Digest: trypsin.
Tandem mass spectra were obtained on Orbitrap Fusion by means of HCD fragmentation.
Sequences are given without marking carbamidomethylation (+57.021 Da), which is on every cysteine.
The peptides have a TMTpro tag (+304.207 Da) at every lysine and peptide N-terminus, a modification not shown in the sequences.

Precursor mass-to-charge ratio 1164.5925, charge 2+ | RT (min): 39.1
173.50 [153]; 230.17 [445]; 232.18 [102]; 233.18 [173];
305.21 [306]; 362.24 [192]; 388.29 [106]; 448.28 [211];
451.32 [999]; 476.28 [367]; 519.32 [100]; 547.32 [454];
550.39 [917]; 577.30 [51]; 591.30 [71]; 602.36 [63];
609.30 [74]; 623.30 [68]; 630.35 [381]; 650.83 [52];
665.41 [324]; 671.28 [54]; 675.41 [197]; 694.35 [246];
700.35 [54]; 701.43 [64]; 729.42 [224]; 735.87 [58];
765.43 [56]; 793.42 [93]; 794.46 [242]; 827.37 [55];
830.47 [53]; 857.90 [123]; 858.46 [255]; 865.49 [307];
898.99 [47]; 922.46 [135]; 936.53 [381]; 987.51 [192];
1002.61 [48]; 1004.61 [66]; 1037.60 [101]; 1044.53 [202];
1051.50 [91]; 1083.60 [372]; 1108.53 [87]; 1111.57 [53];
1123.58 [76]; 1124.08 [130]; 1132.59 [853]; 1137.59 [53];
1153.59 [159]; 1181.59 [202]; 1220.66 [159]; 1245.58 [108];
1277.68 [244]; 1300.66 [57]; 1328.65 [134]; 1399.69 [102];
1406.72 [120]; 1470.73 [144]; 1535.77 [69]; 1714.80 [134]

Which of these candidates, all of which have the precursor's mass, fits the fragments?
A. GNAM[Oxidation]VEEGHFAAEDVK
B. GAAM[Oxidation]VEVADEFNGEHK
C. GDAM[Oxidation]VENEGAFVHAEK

A fits best.

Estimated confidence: high, 99%
Identified fragments: {"intact tag": 305.21, "b1": 362.24, "a2": 448.28, "y1": 451.32, "b2": 476.28, "a3": 519.32, "b3": 547.32, "y2": 550.39, "b9++": 623.30, "b4-CH4SO": 630.35, "y3": 665.41, "b4": 694.35, "b5-CH4SO": 729.42, "a5": 765.43, "b5": 793.42, "y4": 794.46, "b6-CH4SO": 858.46, "y5": 865.49, "b6": 922.46, "y6": 936.53, "b7-CH4SO": 987.51, "b8-CH4SO": 1044.53, "b7": 1051.50, "y7": 1083.60, "b8": 1108.53, "prec-CH4SO++": 1132.59, "b9-CH4SO": 1181.59, "y8": 1220.66, "b9": 1245.58, "y9": 1277.68, "b10-CH4SO": 1328.65, "b11-CH4SO": 1399.69, "y10": 1406.72, "b12-CH4SO": 1470.73, "y11": 1535.77, "b14-CH4SO": 1714.80}